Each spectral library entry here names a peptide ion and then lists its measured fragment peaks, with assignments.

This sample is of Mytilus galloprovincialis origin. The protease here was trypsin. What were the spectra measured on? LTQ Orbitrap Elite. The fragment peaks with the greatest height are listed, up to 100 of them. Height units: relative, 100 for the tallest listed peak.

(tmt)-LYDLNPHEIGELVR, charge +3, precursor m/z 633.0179
<peaks>
110.071|19 H immonium;
120.081|4;
136.076|8 Y immonium;
159.092|4;
166.061|6;
175.119|28 y_1;
186.386|2;
187.072|7 int(GE);
193.004|2;
196.032|2;
207.124|10 int(PH-CO);
215.140|4 int(EI-CO);
230.170|24 cleaved tag;
232.362|3;
235.119|18 int(PH);
239.114|5 int(HE-CO);
239.641|2;
243.134|5 int(EI);
247.577|2;
251.247|11;
253.254|34;
255.248|21;
255.260|14;
256.361|2;
257.161|5 y_2-NH3;
257.255|13;
259.261|12;
259.275|11;
261.268|17;
261.700|2;
267.109|9 int(HE);
270.955|3;
274.997|2;
277.166|4;
282.972|3;
300.155|16 int(EIG);
300.989|2;
312.000|2;
315.110|4;
315.178|6;
315.260|6 a_1;
326.164|3;
326.479|2;
330.205|4;
343.254|17 b_1;
348.206|3;
360.590|3;
362.181|3;
362.815|2;
364.162|4 int(PHE);
366.555|2;
370.245|4 y_3-NH3;
376.198|8;
376.275|6;
387.272|6 y_3;
393.053|3;
416.622|3;
418.915|3;
424.592|2;
454.036|3;
483.319|3;
489.360|4;
506.319|12 b_2;
549.359|3;
562.525|3;
573.336|17 y_5;
588.731|3;
609.365|3;
621.344|100 b_3;
659.800|3;
670.133|5;
686.419|34 y_6;
697.406|5;
706.435|5 a_4;
733.446|3;
734.429|30 b_4;
797.442|6;
803.446|5;
815.461|50 y_7;
820.477|11 a_5;
848.471|55 b_5;
902.444|3;
923.141|3;
952.521|15 y_8;
963.516|3;
1049.569|13 y_9;
1074.576|5;
1157.550|4;
1168.652|4;
1178.189|5;
1187.286|4;
1311.300|4;
1378.151|4;
1863.715|5
</peaks>
Chance of being right: 0.99

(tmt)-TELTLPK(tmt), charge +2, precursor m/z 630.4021
<peaks>
110.070|16;
173.150|8;
175.119|4;
186.153|7;
188.160|5;
230.170|70 cleaved tag;
248.181|5;
251.247|93;
253.242|80;
253.254|87;
255.248|100;
255.261|68;
257.255|48;
259.262|46;
259.274|40;
261.269|47;
303.223|7 a_1;
317.203|4;
319.209|5;
331.218|12 b_1;
376.276|16 y_1;
432.265|9 a_2;
444.265|8;
460.260|27 b_2;
473.329|71 y_2;
515.302|11;
545.350|7 a_3;
573.344|21 b_3;
586.412|8 y_3;
628.386|10;
635.418|7;
646.399|6 a_4;
656.381|12 b_4-H2O;
674.392|45 b_4;
687.461|7 y_4;
759.481|8 a_5;
787.476|14 b_5;
1105.682|8;
1259.795|20 precursor
</peaks>
Chance of being right: 0.99